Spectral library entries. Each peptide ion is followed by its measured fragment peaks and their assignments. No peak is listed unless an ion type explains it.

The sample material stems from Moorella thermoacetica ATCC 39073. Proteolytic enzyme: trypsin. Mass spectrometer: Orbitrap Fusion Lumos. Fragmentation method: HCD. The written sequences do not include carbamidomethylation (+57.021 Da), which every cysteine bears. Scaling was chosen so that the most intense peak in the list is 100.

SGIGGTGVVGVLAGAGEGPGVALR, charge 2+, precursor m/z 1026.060
add_peak(175.119, 17.87) (y1)
add_peak(258.147, 6.80) (b3)
add_peak(273.119, 5.96) (int. GGTG)
add_peak(288.204, 3.82) (y2)
add_peak(315.168, 6.32) (b4)
add_peak(344.194, 9.07) (a5)
add_peak(354.179, 7.39) (b5-H2O)
add_peak(359.242, 10.75) (y3)
add_peak(372.190, 5.68) (b5)
add_peak(455.227, 7.17) (b6-H2O)
add_peak(473.237, 3.94) (b6)
add_peak(512.246, 17.21) (b7-H2O)
add_peak(601.329, 12.67) (a8)
add_peak(611.312, 18.26) (b8-H2O)
add_peak(612.385, 8.64) (y6)
add_peak(629.329, 9.28) (b8)
add_peak(652.380, 8.36) (y7-NH3)
add_peak(669.406, 38.28) (y7)
add_peak(710.383, 9.21) (b9-H2O)
add_peak(767.406, 4.45) (b10-H2O)
add_peak(798.448, 5.42) (y8)
add_peak(855.465, 22.47) (y9)
add_peak(866.476, 6.69) (b11-H2O)
add_peak(926.505, 10.93) (y10)
add_peak(983.526, 61.57) (y11)
add_peak(1054.567, 57.86) (y12)
add_peak(1167.652, 75.63) (y13)
add_peak(1266.712, 17.85) (y14)
add_peak(1306.725, 3.88) (y15-NH3)
add_peak(1323.740, 100.00) (y15)
add_peak(1422.807, 66.16) (y16)
add_peak(1521.892, 8.11) (y17)
add_peak(1578.885, 18.23) (y18)
Assignment confidence: 90%

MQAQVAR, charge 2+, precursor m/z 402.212
add_peak(158.093, 19.68) (y1-NH3)
add_peak(175.119, 96.87) (y1)
add_peak(229.132, 8.08) (y2-NH3)
add_peak(243.080, 10.49) (b2-NH3)
add_peak(246.156, 11.66) (y2)
add_peak(260.107, 13.74) (b2)
add_peak(299.172, 8.30) (int. AQV)
add_peak(328.200, 8.08) (y3-NH3)
add_peak(345.225, 11.80) (y3)
add_peak(456.258, 7.89) (y4-NH3)
add_peak(473.284, 19.19) (y4)
add_peak(544.321, 100.00) (y5)
add_peak(655.354, 30.87) (y6-NH3)
add_peak(672.381, 29.18) (y6)
Assignment confidence: 99%

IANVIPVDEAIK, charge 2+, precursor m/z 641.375
add_peak(147.113, 1.72) (y1)
add_peak(157.134, 6.25) (a2)
add_peak(185.129, 9.45) (b2)
add_peak(186.088, 4.87) (int. AN)
add_peak(186.124, 11.68) (int. NV-CO)
add_peak(214.119, 8.81) (int. NV)
add_peak(285.156, 10.66) (int. ANV)
add_peak(299.172, 28.34) (b3)
add_peak(312.155, 4.38) (int. PVD)
add_peak(316.114, 3.67) (int. DEA)
add_peak(327.203, 4.45) (int. NVI)
add_peak(331.234, 3.63) (y3)
add_peak(370.245, 18.99) (a4)
add_peak(381.214, 2.57) (b4-NH3)
add_peak(386.215, 2.06) (y7++)
add_peak(398.240, 24.73) (b4)
add_peak(441.199, 5.70) (int. PVDE)
add_peak(460.278, 5.56) (y4)
add_peak(483.330, 2.59) (a5)
add_peak(511.326, 3.14) (b5)
add_peak(512.236, 18.70) (int. PVDEA)
add_peak(575.304, 5.58) (y5)
add_peak(625.320, 13.79) (int. PVDEAI)
add_peak(753.421, 2.04) (y7-H2O)
add_peak(771.426, 100.00) (y7)
add_peak(884.509, 35.28) (y8)
add_peak(983.579, 7.21) (y9)
add_peak(1097.621, 9.41) (y10)
add_peak(1168.664, 4.53) (y11)
Assignment confidence: 99%

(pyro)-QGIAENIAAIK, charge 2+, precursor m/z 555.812
add_peak(129.103, 25.31) (y1-H2O)
add_peak(130.087, 24.58) (y1-NH3)
add_peak(147.113, 48.62) (y1)
add_peak(157.134, 13.63) (int. IA-CO)
add_peak(173.092, 15.31) (int. AE-CO)
add_peak(185.129, 13.41) (int. IA)
add_peak(201.087, 39.05) (int. AE)
add_peak(228.134, 14.21) (int. NI)
add_peak(254.150, 65.16) (a3)
add_peak(260.197, 29.62) (y2)
add_peak(282.146, 59.70) (b3)
add_peak(315.131, 11.66) (int. AEN)
add_peak(325.186, 21.48) (a4)
add_peak(331.235, 26.01) (y3)
add_peak(353.180, 41.67) (b4)
add_peak(370.208, 15.65) (int. NIAA)
add_peak(402.272, 44.85) (y4)
add_peak(482.226, 20.92) (b5)
add_peak(515.355, 20.54) (y5)
add_peak(629.400, 100.00) (y6)
add_peak(709.348, 27.28) (b7)
add_peak(740.433, 12.53) (y7-H2O)
add_peak(758.441, 76.16) (y7)
add_peak(811.463, 11.51) (y8-H2O)
add_peak(829.478, 60.32) (y8)
Assignment confidence: 99%